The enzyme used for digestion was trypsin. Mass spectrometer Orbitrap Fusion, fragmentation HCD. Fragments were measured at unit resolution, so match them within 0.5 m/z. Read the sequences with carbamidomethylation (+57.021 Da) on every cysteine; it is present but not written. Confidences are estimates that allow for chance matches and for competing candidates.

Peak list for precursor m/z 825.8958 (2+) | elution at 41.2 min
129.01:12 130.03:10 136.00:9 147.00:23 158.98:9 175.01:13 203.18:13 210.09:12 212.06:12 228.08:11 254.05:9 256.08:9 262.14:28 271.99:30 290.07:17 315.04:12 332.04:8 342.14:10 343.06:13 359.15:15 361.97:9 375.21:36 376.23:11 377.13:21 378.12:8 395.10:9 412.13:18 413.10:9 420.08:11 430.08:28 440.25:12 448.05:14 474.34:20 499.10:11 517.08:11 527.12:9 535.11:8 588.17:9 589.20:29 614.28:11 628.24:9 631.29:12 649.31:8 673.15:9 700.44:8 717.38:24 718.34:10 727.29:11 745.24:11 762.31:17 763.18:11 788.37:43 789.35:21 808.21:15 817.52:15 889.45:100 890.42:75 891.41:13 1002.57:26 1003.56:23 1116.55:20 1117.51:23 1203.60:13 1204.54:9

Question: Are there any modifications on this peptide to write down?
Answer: No, none to report.

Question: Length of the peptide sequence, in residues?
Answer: Residues: 16.

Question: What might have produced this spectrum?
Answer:
#1 SSDSASNITAQDVLDK | 99%

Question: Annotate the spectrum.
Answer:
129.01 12 y1-H2O
130.03 10 n/a
136.00 9 n/a
147.00 23 y1 or a2
158.98 9 n/a
175.01 13 b2
203.18 13 n/a
210.09 12 n/a
212.06 12 n/a
228.08 11 n/a
254.05 9 n/a
256.08 9 n/a
262.14 28 y2
271.99 30 b3-H2O
290.07 17 b3
315.04 12 n/a
332.04 8 n/a
342.14 10 n/a
343.06 13 n/a
359.15 15 b4-H2O
361.97 9 n/a
375.21 36 y3
376.23 11 y3+i
377.13 21 b4
378.12 8 n/a
395.10 9 n/a
412.13 18 n/a
413.10 9 n/a
420.08 11 a5
430.08 28 b5-H2O
440.25 12 n/a
448.05 14 b5
474.34 20 y4
499.10 11 n/a
517.08 11 b6-H2O
527.12 9 n/a
535.11 8 b6
588.17 9 n/a
589.20 29 y5
614.28 11 n/a
628.24 9 n/a
631.29 12 b7-H2O
649.31 8 b7
673.15 9 n/a
700.44 8 n/a
717.38 24 y6
718.34 10 y6+i
727.29 11 n/a
745.24 11 b8-NH3
762.31 17 b8
763.18 11 b8+i
788.37 43 y7
789.35 21 y7+i
808.21 15 n/a
817.52 15 n/a
889.45 100 y8
890.42 75 n/a
891.41 13 n/a
1002.57 26 y9
1003.56 23 n/a
1116.55 20 y10
1117.51 23 n/a
1203.60 13 y11
1204.54 9 y11+i

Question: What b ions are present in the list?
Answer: b2, b3, b4, b5, b6, b7 and b8.